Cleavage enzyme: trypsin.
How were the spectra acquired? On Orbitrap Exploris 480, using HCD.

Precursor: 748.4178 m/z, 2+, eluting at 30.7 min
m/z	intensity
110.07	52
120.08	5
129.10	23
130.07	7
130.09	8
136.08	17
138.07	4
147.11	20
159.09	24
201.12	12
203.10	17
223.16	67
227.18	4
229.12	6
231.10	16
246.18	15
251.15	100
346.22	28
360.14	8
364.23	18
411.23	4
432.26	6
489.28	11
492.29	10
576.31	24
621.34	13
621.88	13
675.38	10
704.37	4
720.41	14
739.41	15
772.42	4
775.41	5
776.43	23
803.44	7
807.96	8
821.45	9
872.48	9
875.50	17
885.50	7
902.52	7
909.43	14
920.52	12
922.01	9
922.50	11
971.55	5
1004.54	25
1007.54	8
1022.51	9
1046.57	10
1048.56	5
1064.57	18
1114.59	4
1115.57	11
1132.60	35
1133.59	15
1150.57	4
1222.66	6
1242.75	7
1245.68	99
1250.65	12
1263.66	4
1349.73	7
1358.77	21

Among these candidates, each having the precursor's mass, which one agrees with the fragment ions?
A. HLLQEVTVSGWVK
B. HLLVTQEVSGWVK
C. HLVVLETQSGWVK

It is A, HLLQEVTVSGWVK. b and y ions with a match: 23 for A, 18 for B and 14 for C.

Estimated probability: 99%
Matched peaks: 147.11 is y1, 246.18 is y2, 432.26 is y3, 489.28 is y4, 576.31 is y5, 675.38 is y6, 776.43 is y7, 875.50 is y8, 1004.54 is y9, 1132.60 is y10, 1245.68 is y11, 1358.77 is y12, 251.15 is b2, 364.23 is b3, 492.29 is b4, 621.34 is b5, 720.41 is b6, 821.45 is b7, 411.23 is b7 2+, 920.52 is b8, 1064.57 is b10, 1250.65 is b11, 1349.73 is b12, 129.10 is y1-H2O, 130.09 is y1-NH3, 1114.59 is y10-H2O, 1115.57 is y10-NH3, 346.22 is b3-H2O, 803.44 is b7-H2O, 902.52 is b8-H2O, 1046.57 is b10-H2O, 223.16 is a2, 1222.66 is a11, 739.41 is precursor-H2O 2+, 201.12 is int. VT, 227.18 is int. LL, 229.12 is int. EV, 110.07 is immonium H, 159.09 is immonium W